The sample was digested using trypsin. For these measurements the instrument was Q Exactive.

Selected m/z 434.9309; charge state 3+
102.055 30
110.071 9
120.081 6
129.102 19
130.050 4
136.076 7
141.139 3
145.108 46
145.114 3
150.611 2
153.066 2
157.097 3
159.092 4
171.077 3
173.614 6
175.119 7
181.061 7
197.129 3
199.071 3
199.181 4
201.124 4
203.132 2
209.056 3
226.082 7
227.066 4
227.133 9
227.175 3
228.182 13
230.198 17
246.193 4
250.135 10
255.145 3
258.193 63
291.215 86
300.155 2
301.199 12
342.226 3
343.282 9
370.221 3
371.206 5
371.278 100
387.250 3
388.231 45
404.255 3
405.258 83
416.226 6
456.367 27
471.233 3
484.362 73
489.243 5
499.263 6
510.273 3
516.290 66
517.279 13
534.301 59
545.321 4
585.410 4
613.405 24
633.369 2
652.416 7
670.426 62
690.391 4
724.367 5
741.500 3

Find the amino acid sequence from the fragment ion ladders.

Neutral precursor mass: 1301.771 Da, from m/z 434.9309 at charge 3+.

y-ion series, C-terminus onward, starting at 19.018 (water plus a proton):
y1 291.215: +272.197 = K(+144.10)
y2 405.258: +114.043 = N
y3 534.301: +129.043 = E
y4 633.369: +99.068 = V
y5 690.391: +57.022 = G
Between the last y ion and the whole peptide (MH+): 612.39 = an unresolved gap

b fragments, read from the N-terminus, starting with one proton (1.007):
b1 258.193: +257.186 = L/I with the terminal +144.10
b2 371.278: +113.085 = L/I
b3 484.362: +113.084 = L/I
b4 613.405: +129.043 = E
b5 670.426: +57.021 = G

Match = (itraq4)-LLLEGVENK(itraq4), mass (calc.) = 1301.780 Da. The steps do not tell L from I, so the letters chosen there are not shown by the ladders.

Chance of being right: 0.90
Peaks accounted for: {"371.278": "b2", "291.215": "y1", "405.258": "y2", "484.362": "b3", "516.290": "y3-H2O", "258.193": "b1", "670.426": "b5", "534.301": "y3", "145.108": "whole tag", "388.231": "y2-NH3", "102.055": "E immonium", "456.367": "a3", "613.405": "b4", "129.102": "int. GV-CO", "230.198": "a1", "517.279": "y3-NH3", "343.282": "a2", "652.416": "b5-H2O", "585.410": "a4", "690.391": "y5", "199.181": "int. LL-CO", "157.097": "int. GV", "227.175": "int. LL", "387.250": "y2-H2O", "633.369": "y4", "300.155": "int. LEG", "203.132": "y2²⁺"}